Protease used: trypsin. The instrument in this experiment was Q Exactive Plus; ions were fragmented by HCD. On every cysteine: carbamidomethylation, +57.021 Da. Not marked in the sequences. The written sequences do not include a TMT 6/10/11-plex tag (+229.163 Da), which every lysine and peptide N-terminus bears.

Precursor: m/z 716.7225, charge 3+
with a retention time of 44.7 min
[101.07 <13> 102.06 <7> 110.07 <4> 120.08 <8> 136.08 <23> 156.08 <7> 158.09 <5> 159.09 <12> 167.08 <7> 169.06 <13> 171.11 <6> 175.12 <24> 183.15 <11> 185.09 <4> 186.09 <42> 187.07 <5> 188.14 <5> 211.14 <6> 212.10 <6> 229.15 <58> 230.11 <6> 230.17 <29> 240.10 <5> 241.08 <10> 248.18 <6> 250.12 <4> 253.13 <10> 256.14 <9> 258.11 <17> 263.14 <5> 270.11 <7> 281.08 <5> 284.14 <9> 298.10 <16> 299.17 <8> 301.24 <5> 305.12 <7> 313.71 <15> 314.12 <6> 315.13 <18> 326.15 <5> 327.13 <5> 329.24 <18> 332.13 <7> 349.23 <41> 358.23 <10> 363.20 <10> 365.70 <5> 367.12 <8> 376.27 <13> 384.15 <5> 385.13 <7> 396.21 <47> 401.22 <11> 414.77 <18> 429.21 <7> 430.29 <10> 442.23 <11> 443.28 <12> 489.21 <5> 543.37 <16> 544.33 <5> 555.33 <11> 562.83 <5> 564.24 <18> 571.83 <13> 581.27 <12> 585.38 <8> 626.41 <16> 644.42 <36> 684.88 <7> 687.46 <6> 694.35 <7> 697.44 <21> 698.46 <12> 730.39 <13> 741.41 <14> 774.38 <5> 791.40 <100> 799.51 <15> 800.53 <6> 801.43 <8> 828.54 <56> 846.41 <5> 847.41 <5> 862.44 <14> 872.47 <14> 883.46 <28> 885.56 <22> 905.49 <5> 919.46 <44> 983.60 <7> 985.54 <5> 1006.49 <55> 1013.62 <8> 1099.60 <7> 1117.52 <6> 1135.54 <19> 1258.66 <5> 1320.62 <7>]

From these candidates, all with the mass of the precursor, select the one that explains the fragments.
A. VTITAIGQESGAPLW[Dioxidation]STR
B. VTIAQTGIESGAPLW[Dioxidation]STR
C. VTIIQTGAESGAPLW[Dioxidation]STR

A, which is VTITAIGQESGAPLW[Dioxidation]STR. A count of matched b and y ions gives 18 for A, 14 for B and 15 for C.

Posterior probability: 0.90
Labelled peaks:
immonium Q 101.07
immonium E 102.06
y1-NH3 158.09
immonium W 159.09
internal IG 171.11
y1 175.12
internal PL-CO 183.15
internal GQ 186.09
internal PL 211.14
internal QE-CO 230.11
tag ion 230.17
internal QE-H2O 240.10
internal QE 258.11
internal IGQ 299.17
a1 301.24
internal GQE 315.13
b1 329.24
y3 363.20
y6++ 396.21
internal PLW[Dioxidation] 429.21
b2 430.29
b3 543.37
y4-NH3 564.24
y4 581.27
b4-H2O 626.41
b4 644.42
y5 694.35
b5-H2O 697.44
y6-NH3 774.38
y6 791.40
b6 828.54
y7 862.44
b7 885.56
y8 919.46
y9 1006.49
b8 1013.62
y10-H2O 1117.52
y10 1135.54
y12 1320.62